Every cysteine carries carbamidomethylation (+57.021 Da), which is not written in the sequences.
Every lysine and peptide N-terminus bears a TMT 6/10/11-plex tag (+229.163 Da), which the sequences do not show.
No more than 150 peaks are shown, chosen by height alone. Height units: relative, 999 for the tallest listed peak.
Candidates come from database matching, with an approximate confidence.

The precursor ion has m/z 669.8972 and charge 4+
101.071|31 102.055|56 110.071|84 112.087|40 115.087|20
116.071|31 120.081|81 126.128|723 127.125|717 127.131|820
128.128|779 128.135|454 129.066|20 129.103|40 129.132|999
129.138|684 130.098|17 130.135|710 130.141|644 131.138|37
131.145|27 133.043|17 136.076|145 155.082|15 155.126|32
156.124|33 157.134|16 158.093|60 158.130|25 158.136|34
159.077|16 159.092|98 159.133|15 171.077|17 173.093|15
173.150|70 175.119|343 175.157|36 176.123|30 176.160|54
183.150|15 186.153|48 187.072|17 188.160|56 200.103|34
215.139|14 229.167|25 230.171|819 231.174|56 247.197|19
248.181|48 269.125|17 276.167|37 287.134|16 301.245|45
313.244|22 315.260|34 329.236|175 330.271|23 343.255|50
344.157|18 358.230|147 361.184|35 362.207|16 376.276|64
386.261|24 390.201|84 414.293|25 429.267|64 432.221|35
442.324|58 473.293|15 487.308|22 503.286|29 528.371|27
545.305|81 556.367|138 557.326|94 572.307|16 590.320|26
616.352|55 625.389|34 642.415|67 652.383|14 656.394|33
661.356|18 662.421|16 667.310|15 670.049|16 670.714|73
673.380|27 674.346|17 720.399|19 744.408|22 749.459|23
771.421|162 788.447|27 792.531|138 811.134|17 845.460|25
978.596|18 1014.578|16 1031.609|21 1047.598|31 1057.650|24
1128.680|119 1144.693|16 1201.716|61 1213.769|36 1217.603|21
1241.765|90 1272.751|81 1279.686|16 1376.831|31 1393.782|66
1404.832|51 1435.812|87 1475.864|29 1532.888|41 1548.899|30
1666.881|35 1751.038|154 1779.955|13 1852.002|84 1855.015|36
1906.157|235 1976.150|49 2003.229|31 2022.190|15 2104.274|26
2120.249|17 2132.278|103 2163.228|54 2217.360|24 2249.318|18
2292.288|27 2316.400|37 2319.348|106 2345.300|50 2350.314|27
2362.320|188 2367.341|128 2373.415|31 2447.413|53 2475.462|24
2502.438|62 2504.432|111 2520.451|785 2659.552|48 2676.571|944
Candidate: QAQVDKLYAGLKELAGER
ID confidence: 0.99
Modifications: only the fixed ones
Formula: C111[13C]12H205N28[15N]3O34
Calculated mass: 2675.5579 Da
Precursor error: +0.7 ppm
Share of listed intensity explained: 71%
Bonds covered: 17 of 17
Protein match: Spectrin beta chain, non-erythrocytic 2 (SPTBN2, O15020)
Residues: 1669-1686
Organism: Homo sapiens
Neutral mass: 2675.560 Da
Order not shown by the fragments: none
Annotation:
y1 +R	175.119
y3 +GE	361.184
y4 +A	432.221
y5 +L	545.305
y6 +E	674.346
y7 +K	1031.609
y8 +L	1144.693
y9 +G	1201.716
y10 +A	1272.751
y11 +Y	1435.812
y12 +L	1548.899
y13 +K	1906.157
y15 +VD	2120.249
y17 +AQ	2319.348
b1 +Q	358.230
b2 +A	429.267
b3 +Q	557.326
b4 +V	656.394
b5 +D	771.421
b6 +K	1128.680
b7 +L	1241.765
b8 +Y	1404.832
b9 +A	1475.864
b10 +G	1532.888
b12 +LK	2003.229
b13 +E	2132.278
b15 +LA	2316.400
b16 +G	2373.415
b17 +E	2502.438
y1-17	158.093
y2-17	287.134
y3-17	344.157
y7-17	1014.578
a7	1213.769
a8	1376.831
a13	2104.274
prec	2676.571
internal GLK	528.371
Imm-Q	101.071
Imm-E	102.055
Imm-R-17	112.087
Imm-Y	136.076
whole tag	230.171
reporter	126.128
reporter	127.125
reporter	127.131
reporter	128.128
reporter	128.135
reporter	129.132
reporter	129.138
reporter	130.135
reporter	130.141
reporter	131.138
reporter	131.145
y1 isotope	176.123
whole tag isotope	231.174

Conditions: Sample organism: Homo sapiens. Conditions of this sample: strain: iPSC line with NKX2-1 GFP and SFTPC tdTomato reporters; material: iPSC-derived alveolar epithelial type 2 cells; genotype: doxycycline-inducible KRAS G12D in AAVS1; extract: whole proteome; tmt mix: doxycycline vs vehicle. Proteins were digested with trypsin. The data come from Q Exactive HF-X. Fragment peaks have been charge-reduced to 1+ wherever their charge could be determined.